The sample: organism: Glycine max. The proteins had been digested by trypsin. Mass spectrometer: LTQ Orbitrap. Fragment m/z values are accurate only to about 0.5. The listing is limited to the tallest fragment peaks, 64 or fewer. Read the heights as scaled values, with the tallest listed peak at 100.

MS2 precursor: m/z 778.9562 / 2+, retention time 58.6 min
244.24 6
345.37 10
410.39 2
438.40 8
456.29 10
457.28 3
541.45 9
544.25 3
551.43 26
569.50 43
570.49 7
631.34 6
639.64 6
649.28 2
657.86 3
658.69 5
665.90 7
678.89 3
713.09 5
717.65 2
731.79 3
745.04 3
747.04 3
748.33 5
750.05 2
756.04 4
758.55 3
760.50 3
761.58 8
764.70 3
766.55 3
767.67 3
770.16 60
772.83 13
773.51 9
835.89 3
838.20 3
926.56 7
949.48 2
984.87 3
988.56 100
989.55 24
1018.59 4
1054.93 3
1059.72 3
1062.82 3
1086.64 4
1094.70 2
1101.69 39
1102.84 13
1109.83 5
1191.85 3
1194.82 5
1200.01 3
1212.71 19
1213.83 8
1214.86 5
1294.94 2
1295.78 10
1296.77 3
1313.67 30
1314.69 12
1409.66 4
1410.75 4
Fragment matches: 244.24 [y2+ +PK] | 345.37 [y3+ +T] | 544.25 [y5+ +QA] | 631.34 [y6+ +S] | 988.56 [y9+ +PLF] | 1101.69 [y10+ +L] | 456.29 [b5+] | 569.50 [b6+ +L] | 926.56 [b9+ +PLF] | 1212.71 [b12+ +SQA] | 1313.67 [b13+ +T] | 760.50 [y7-H2O+] | 438.40 [b5-H2O+] | 761.58 [b8-H2O+] | 1194.82 [b12-H2O+] | 1295.78 [b13-H2O+] | 541.45 [a6+] | 551.43 [b6-H2O+ or y10++] | 770.16 [precursor-H2O++] | 457.28 [b5+ 13C] | 570.49 [b6+ 13C] | 989.55 [y9+ 13C] | 1102.84 [y10+ 13C] | 1213.83 [b12+ 13C] | 1314.69 [b13+ 13C]
Rank 1: AGITILPLFSQATPK (confident)
Modifications: none; Theoretical neutral mass: 1555.8974 Da; Error: +0.3 ppm; Bonds covered: 6 of 14; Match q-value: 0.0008; Precursor neutral mass: 1555.898 Da; Peptide ends: one end was not made by the enzyme; Stretches of unproven order: A1-I5, P7-F9, Q11-A12, P14-K15